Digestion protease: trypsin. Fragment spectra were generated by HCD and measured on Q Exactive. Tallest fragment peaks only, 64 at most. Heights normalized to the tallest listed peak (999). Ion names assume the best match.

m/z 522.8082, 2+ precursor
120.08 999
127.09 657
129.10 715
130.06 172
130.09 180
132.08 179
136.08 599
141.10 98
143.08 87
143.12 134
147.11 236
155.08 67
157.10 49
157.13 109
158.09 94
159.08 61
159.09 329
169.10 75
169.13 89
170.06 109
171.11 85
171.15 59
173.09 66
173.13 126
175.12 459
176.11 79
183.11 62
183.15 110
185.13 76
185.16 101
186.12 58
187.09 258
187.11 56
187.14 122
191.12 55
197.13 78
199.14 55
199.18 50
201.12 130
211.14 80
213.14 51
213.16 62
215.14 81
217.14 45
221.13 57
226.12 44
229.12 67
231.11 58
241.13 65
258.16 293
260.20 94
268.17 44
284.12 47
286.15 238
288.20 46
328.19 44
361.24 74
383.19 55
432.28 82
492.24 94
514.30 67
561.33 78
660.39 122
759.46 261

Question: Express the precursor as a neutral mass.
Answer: Multiplying (m/z − 1.00728) by 2 gives a neutral mass of 1043.602 Da.

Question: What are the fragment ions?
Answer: [(129.10, "y1-H2O"), (130.09, "y1-NH3"), (147.11, "y1"), (159.09, "W immonium"), (258.16, "a2"), (260.20, "y2"), (286.15, "b2"), (328.19, "VVE internal"), (361.24, "y3"), (432.28, "y4"), (514.30, "p-NH3(2+)"), (561.33, "y5"), (660.39, "y6"), (759.46, "y7")]

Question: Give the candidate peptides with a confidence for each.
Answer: VWVVEATLK
Conf.: 0.99
Not ruled out: -

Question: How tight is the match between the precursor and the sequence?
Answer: Error +0.3 ppm vs. calculated m/z 522.8080.

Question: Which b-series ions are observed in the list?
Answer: b2.